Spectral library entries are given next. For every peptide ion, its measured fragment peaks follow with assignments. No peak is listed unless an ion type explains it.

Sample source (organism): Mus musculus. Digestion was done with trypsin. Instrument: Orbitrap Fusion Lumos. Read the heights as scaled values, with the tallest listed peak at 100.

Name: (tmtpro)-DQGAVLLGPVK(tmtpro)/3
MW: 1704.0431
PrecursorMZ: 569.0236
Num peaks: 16
155.082 12 int GP
199.182 6 int LL-CO
227.177 4 int LL
305.215 8 whole tag
324.226 12 y3++
420.242 10 b1
451.322 66 y1
548.307 4 b2
550.391 22 y2
605.324 35 b3
647.445 28 y3
676.361 100 b4
704.465 36 y4
747.431 12 a5
775.429 85 b5
888.510 22 b6
Confidence: 99%

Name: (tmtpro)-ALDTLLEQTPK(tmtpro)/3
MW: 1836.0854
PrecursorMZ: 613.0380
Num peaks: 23
101.072 8 immonium Q
102.055 6 immonium E
215.139 5 int TL
240.099 10 int EQ-H2O
243.135 8 int LE
258.109 4 int EQ
274.691 26 y2++
305.216 9 whole tag
376.253 15 b1
451.322 36 y1
489.337 12 b2
548.374 100 y2
604.364 46 b3
631.414 3 y3-H2O
649.424 10 y3
677.417 5 a4
687.402 30 b4-H2O
705.412 94 b4
790.498 13 a5
800.488 14 b5-H2O
818.498 74 b5
931.582 14 b6
1060.630 8 b7
Confidence: 99%

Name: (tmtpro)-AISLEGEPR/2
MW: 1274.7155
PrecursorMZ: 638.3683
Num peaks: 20
102.056 5 immonium E
112.088 6 immonium R-NH3
158.093 6 y1-NH3
175.120 23 y1
255.146 31 y2-NH3
272.173 100 y2
305.216 9 whole tag
348.259 7 a1
376.254 18 b1
458.239 25 y4
489.339 13 b2
558.359 4 b3-H2O
576.369 15 b3
689.457 8 b4
700.364 5 y6
787.406 6 y7
818.498 7 b5
900.484 7 y8
976.574 5 a7
1004.572 9 b7
Confidence: 99%